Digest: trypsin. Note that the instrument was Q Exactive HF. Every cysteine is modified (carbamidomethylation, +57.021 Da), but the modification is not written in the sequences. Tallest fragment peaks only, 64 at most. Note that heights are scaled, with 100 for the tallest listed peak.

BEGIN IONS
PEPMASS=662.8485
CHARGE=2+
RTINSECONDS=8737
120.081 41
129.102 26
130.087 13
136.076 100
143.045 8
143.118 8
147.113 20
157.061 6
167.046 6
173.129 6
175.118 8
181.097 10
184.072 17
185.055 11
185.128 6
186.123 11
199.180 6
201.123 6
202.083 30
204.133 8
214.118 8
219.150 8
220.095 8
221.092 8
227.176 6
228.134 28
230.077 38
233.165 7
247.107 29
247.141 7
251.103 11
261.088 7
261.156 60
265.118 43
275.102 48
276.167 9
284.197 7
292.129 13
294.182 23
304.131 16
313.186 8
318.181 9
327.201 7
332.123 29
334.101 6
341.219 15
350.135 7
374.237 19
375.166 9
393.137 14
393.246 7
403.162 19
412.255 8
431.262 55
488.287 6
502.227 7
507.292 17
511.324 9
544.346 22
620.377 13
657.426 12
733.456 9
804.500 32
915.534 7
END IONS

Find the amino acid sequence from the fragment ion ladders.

Neutral mass 1323.682 Da (precursor m/z 662.8485, 2+).

Beginning at water plus a proton (19.018), read the y ions from the C-terminus:
y1 147.113: +128.095 = K
y2 294.182: +147.069 = F
y3 393.246: +99.064 = V
y4 507.292: +114.046 = N
y5 620.377: +113.085 = L/I
y6 733.456: +113.079 = L/I
y7 804.500: +71.044 = A
Subtracting the last y ion from MH+: 520.19 = residues left unassigned

b fragments, read from the N-terminus, starting with one proton (1.007):
b2 230.077: +229.070 = a gap that fits D + N (order open)
b3 393.137: +163.060 = Y

Across the two ladders, b 393.137 to the complement of y 804.500: 128.06 = Q

So far the sequence reads <229.070>YQALLNVFK, with masses in place of the unread parts. Each L may be isoleucine.

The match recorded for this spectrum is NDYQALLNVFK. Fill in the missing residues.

229.070 = ND (calculated 229.070)
Total: 1323.682 Da calculated, 1323.682 Da from the precursor.

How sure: firm
Interpreted peaks: 136.076 -> Y immonium | 120.081 -> F immonium | 230.077 -> b2 | 804.500 -> y7 | 202.083 -> a2 | 129.102 -> y1-H2O | 294.182 -> y2 | 147.113 -> y1 | 507.292 -> y4 | 341.219 -> int(LLN) | 393.137 -> b3 | 620.377 -> y5 | 130.087 -> y1-NH3 | 733.456 -> y6 | 412.255 -> int(ALLN) | 313.186 -> int(QAL) | 327.201 -> int(LNV) | 393.246 -> y3 | 915.534 -> y8-NH3
Another precursor seems to contribute: EYGAVFLIGIGGK, 2+, precursor 662.37. Ions: 204.133 -> y2 | 261.156 -> y3 | 350.135 -> b3 | 374.237 -> y4 | 431.262 -> y5 | 544.346 -> y6 | 657.426 -> y7